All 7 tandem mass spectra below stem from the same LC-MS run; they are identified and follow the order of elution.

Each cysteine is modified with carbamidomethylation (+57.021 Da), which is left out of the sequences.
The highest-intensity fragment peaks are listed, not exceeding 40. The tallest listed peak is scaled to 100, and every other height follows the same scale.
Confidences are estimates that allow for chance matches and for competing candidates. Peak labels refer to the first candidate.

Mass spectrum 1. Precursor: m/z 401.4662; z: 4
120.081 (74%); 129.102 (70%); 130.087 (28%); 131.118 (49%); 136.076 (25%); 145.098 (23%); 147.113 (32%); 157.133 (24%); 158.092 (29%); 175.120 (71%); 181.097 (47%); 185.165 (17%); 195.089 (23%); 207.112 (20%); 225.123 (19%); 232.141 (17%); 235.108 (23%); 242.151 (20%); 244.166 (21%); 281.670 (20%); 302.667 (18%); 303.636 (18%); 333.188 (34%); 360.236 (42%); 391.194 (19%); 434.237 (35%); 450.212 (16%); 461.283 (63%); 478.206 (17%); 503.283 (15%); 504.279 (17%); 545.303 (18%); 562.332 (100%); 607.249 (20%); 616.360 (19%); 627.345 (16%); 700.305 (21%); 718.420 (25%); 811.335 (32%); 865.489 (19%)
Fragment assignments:
562.33 y(5)
120.08 Imm-F
129.10 y(1)-H2O
461.28 y(4)
360.24 y(3)
147.11 y(1)
130.09 y(1)-NH3
718.42 y(7)
281.67 y(5)^2+
242.15 b(2)
865.49 y(8)
225.12 b(2)-NH3
545.30 y(5)-NH3
First choice: LQTAGHEFGVTTGRK at M+1 - very high
Intensity explained: 44%
Protein's organism: Echinococcus multilocularis
Order not shown by the fragments: L1-Q2, T3-E7, G9-V10, G13-R14

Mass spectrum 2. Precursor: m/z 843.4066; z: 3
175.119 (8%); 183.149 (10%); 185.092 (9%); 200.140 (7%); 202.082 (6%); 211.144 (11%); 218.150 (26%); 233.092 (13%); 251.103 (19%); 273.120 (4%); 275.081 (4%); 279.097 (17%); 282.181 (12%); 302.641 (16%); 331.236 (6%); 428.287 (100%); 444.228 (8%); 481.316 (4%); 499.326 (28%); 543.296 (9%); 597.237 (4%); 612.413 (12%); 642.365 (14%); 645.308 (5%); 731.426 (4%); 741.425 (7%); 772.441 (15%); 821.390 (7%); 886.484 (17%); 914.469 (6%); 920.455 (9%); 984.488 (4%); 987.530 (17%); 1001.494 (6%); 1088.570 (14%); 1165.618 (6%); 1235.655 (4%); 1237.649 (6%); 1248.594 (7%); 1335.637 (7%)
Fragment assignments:
428.29 y(4)
499.33 y(5)
218.15 y(2)
251.10 a(2)
279.10 b(2)
886.48 y(8)
987.53 y(9)
772.44 y(7)
1088.57 y(10)
642.37 internal PSMKVV
612.41 y(6)
282.18 internal LAP
211.14 internal PL
183.15 internal PL-CO
185.09 internal PS
920.46 b(8)
543.30 internal PSMKV
444.23 internal PSMK
1335.64 y(12)
200.14 y(2)-H2O
821.39 b(7)
1248.59 y(11)
202.08 internal SN
331.24 y(3)
273.12 internal SNA
275.08 internal NC
First choice: YDPSMKVVSNASCTTNCLAPLAK at M+1 - very high
Intensity explained: 81%
Order not shown by the fragments: Y1-D2, P3-V7, S9-A11, A22-K23

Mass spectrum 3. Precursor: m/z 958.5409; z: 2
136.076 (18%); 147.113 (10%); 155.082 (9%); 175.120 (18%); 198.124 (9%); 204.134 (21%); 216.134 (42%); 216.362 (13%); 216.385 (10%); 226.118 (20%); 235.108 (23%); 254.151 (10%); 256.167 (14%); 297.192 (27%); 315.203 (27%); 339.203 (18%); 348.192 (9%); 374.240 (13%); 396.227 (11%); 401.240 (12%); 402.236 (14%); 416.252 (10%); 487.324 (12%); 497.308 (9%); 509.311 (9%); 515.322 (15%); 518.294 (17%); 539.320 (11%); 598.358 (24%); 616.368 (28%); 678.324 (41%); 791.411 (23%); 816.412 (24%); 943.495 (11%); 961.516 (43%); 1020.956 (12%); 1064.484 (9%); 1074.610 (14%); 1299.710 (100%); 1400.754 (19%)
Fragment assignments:
1299.71 y(13)
961.52 y(10)
216.13 b(2)
678.32 y(7)
616.37 b(6)
297.19 b(3)-H2O
315.20 b(3)
598.36 b(6)-H2O
791.41 y(8)
204.13 y(2)
226.12 internal PQ
1400.75 y(14)
339.20 internal PQI
518.29 y(6)
515.32 b(5)
1074.61 y(11)
402.24 b(4)
374.24 y(4)
401.24 internal VSLT
487.32 a(5)
396.23 internal PQIG
147.11 y(1)
509.31 internal PQIGI
198.12 b(2)-H2O
497.31 b(5)-H2O
First choice: SKVSLTPQIGIICGSGLGK at M+1 - very high
Intensity explained: 74%
Order not shown by the fragments: S1-K2, P7-Q8, G10-I11, G14-S15, G16-L17

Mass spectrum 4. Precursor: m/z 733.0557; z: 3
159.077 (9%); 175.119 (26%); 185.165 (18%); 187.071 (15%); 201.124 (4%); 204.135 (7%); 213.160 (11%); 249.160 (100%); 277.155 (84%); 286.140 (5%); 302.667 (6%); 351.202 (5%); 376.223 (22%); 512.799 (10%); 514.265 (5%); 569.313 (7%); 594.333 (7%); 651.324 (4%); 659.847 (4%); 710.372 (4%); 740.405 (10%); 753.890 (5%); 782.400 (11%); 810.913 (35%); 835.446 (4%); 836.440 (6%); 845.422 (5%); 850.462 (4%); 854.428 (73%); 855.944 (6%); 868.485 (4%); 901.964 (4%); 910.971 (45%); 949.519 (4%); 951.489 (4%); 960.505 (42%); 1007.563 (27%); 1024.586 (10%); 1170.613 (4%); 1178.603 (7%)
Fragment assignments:
249.16 a(2)
277.16 b(2)
854.43 y(16)^2+
910.97 y(17)^2+
960.51 y(18)^2+
810.91 y(15)^2+
1007.56 y(9)-NH3
175.12 y(1)
376.22 b(3)
185.17 internal IV-CO
782.40 y(14)^2+
213.16 internal IV
512.80 y(9)^2+
740.41 y(6)-NH3
1024.59 y(9)
594.33 y(10)^2+
753.89 y(13)^2+
845.42 y(16)-H2O^2+
659.85 y(11)^2+
201.12 internal LS
901.96 y(17)-H2O^2+
710.37 y(12)^2+
First choice: YIVLSGGSTMYPGLPSRLER at M+1 - very high
Intensity explained: 84%
Protein's organism: Echinococcus multilocularis
Order not shown by the fragments: Y1-I2, P12-E19

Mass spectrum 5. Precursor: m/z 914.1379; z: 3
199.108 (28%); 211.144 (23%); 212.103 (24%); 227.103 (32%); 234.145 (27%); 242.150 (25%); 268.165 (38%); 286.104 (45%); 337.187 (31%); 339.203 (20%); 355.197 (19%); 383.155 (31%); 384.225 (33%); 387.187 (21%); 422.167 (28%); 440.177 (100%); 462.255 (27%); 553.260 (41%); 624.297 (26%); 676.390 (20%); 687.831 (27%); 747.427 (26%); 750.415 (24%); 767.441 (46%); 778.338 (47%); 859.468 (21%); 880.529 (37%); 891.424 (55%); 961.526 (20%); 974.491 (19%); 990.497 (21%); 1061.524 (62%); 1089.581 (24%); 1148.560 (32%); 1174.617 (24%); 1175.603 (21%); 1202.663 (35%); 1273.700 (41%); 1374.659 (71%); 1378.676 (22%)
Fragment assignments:
1374.66 y(12)
891.42 y(7)
778.34 y(6)
767.44 b(8)
268.17 internal PLG
880.53 b(9)
384.23 b(4)
1148.56 y(10)
687.83 y(12)^2+
750.42 b(8)-NH3
990.50 y(8)
387.19 y(3)-H2O
355.20 internal PLGS
First choice: AALQIGNVLPLGSMPEGTVICNVEEK at M+1 - high
Intensity explained: 36%
Protein's organism: Echinococcus multilocularis
Order not shown by the fragments: A1-Q4, I5-V8, P10-M14, P15-E16, G17-T18, C21-K26

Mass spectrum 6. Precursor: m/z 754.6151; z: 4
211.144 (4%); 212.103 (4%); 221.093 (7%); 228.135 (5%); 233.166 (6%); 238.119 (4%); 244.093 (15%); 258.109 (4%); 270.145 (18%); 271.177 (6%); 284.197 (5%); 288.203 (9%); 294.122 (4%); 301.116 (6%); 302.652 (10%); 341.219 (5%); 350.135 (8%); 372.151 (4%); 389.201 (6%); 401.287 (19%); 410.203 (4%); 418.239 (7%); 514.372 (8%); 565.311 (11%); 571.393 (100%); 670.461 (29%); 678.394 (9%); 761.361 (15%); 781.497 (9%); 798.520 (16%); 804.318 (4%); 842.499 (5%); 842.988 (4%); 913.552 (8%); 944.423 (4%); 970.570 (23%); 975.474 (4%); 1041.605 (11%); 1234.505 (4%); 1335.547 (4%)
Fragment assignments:
571.39 y(5)
670.46 y(6)
970.57 y(9)
401.29 y(3)
270.15 b(3)-H2O
798.52 y(7)
244.09 internal DQ
1041.61 y(10)
781.50 y(7)-NH3
288.20 y(2)
913.55 y(8)
350.14 internal EYG
514.37 y(4)
221.09 internal YG
271.18 y(2)-NH3
301.12 internal GDQ
389.20 b(4)
228.14 internal QV
284.20 internal GIL
372.15 internal AGDQ
258.11 internal GEA
First choice: STVTGIEMFHQMMEYGEAGDQVGILLR at M+3 - high
Intensity explained: 74%
Protein's organism: Echinococcus multilocularis
Order not shown by the fragments: S1-T4, G5-E17, L26-R27

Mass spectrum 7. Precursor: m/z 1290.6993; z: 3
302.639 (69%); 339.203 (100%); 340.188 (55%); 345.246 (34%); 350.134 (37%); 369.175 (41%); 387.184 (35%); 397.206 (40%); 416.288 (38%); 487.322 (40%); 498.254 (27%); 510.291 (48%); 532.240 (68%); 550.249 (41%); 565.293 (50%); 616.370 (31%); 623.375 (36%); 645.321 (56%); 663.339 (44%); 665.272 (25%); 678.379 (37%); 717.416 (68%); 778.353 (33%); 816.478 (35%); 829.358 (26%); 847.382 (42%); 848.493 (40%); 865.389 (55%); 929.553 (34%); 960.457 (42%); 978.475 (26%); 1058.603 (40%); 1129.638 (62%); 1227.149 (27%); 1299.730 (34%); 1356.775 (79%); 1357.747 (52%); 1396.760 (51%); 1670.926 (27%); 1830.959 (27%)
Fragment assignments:
339.20 internal PQL
1356.78 y(14)
717.42 y(7)
532.24 b(5)-H2O
1129.64 y(11)
645.32 b(6)-H2O
340.19 internal LPE
865.39 b(8)
565.29 internal PQLPE
510.29 internal PEIGI
663.34 b(6)
960.46 b(9)-H2O
847.38 b(8)-H2O
550.25 b(5)
369.18 b(4)-H2O
487.32 y(5)
397.21 internal PEIG
1058.60 y(10)
416.29 y(4)
678.38 internal PQLPEI
350.13 internal ADY
623.38 internal PEIGII
816.48 y(8)
387.18 b(4)
1299.73 y(13)
929.55 y(9)
345.25 y(3)
616.37 y(6)
1227.15 y(25)^2+
1670.93 y(18)
1830.96 y(19)
978.48 b(9)
First choice: SIADYLSDIVPQLPEIGIICGSGLGGLAELVTEAAVVK at M+2 - high
Intensity explained: 82%
Protein's organism: Echinococcus multilocularis
Order not shown by the fragments: S1-D4, S7-D8, V10-L13, P14-I19, G21-L24, G26-L27, V36-K38

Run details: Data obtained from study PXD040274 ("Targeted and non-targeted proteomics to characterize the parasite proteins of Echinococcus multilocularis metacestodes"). Taxon: Echinococcus multilocularis. Vesicle tissue lysed in 8 M urea, reduced, alkylated, short SDS-PAGE, lane cut into five slices, in-gel trypsin digestion; nanoLC C18 40-min gradient on Q Exactive, data-dependent top-10 label-free acquisition. Sample details: material: metacestode vesicle tissue; method: nanoLC C18, Q Exactive, data-dependent label-free. Peptides were produced with trypsin as the protease. The method of fragmentation was HCD.